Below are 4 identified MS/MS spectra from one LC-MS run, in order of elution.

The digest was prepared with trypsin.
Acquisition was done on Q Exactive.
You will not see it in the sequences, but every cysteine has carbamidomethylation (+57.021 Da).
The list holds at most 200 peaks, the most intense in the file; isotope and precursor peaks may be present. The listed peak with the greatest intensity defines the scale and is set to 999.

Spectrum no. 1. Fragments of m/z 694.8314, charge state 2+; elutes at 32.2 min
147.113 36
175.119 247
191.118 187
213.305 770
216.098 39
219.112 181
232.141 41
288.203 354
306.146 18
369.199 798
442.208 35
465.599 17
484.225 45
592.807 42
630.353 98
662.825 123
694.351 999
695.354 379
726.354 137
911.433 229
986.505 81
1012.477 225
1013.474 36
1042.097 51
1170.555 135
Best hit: FASATGQLEDHGR (0.99)
Formula: C58H89N19O21; Measured neutral mass: 1387.648 Da; Order not fixed by the main ion series: F1-A2, G6-Q7, L8-E9
Matched peaks:
| m/z | ion |
|---|---|
| 369.199 | y3 |
| 175.119 | y1 |
| 911.433 | y8 |
| 1012.477 | y9 |
| 191.118 | a2 |
| 219.112 | b2 |
| 726.354 | y6 |
| 1170.555 | y11 |
| 484.225 | y4 |
| 232.141 | y2 |
| 1013.474 | y9 isotope |
| 306.146 | b3 |

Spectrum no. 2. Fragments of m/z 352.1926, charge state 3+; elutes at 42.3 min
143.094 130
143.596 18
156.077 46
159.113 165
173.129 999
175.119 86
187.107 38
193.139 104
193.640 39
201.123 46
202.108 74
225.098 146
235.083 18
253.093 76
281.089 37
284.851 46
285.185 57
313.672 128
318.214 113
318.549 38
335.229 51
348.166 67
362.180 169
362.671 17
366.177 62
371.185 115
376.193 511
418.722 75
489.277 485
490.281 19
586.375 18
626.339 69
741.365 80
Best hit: SLIDHIGSGR (0.99)
Formula: C44H75N15O15; Measured neutral mass: 1053.556 Da; Order not fixed by the main ion series: S1-L2, G7-G9
Matched peaks:
| m/z | ion |
|---|---|
| 173.129 | a2 |
| 376.193 | y4 |
| 489.277 | y5 |
| 362.180 | y7-18^2 |
| 225.098 | internal DH-28 |
| 313.672 | y6^2 |
| 371.185 | y7^2 |
| 175.119 | y1 |
| 741.365 | y7 |
| 253.093 | internal DH |
| 418.722 | y8-18^2 |
| 626.339 | y6 |
| 366.177 | internal IDH |
| 201.123 | b2 |
| 490.281 | y5 isotope |
| 362.671 | y7-17^2 |

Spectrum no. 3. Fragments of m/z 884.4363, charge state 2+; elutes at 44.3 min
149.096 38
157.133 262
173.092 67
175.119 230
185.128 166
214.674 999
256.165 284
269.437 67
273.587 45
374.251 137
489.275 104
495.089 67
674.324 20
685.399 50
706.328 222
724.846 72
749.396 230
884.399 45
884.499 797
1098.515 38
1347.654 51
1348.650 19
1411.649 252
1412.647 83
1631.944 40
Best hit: AIATPESYADM(ox)LDRAK (0.90)
Formula: C75H122N20O27S; Measured neutral mass: 1766.858 Da; Order not fixed by the main ion series: A1-I2, P5-S7, Y8-D10, M11-L12, R14-K16
Matched peaks:
| m/z | ion |
|---|---|
| 256.165 | b3 |
| 157.133 | a2 |
| 1411.649 | y12 |
| 749.396 | y6 |
| 706.328 | y12^2 |
| 185.128 | b2 |
| 374.251 | y3 |
| 489.275 | y4 |
| 1412.647 | y12 isotope |
| 173.092 | internal AT |
| 1347.654 | y12-64 |
| 685.399 | y6-64 |
| 1098.515 | y9 |
| 674.324 | y12-64^2 |
| 1348.650 | y12-64 isotope |

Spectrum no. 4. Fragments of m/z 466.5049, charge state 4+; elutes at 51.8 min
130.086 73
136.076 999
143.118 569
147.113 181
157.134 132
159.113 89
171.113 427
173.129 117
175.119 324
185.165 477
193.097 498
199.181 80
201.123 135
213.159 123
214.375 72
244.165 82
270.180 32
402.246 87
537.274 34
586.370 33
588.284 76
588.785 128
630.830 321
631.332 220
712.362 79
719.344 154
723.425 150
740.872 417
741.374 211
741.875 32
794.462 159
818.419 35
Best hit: VAVIGYGSQGHAHALNLR (0.99)
Formula: C82H131N27O23; Measured neutral mass: 1861.990 Da; Order not fixed by the main ion series: V1-A2, G7-H11, A14-L15, N16-L17
Matched peaks:
| m/z | ion |
|---|---|
| 136.076 | Imm-Y |
| 143.118 | a2 |
| 185.165 | internal VI-28 |
| 171.113 | b2 |
| 740.872 | y14^2 |
| 175.119 | y1 |
| 630.830 | y12^2 |
| 631.332 | y12^2 isotope |
| 741.374 | y14^2 isotope |
| 794.462 | y7 |
| 723.425 | y6 |
| 213.159 | internal VI |
| 402.246 | y3 |
| 712.362 | y13^2 |
| 586.370 | y5 |
| 270.180 | b3 |
| 741.875 | y14^2 2nd isotope |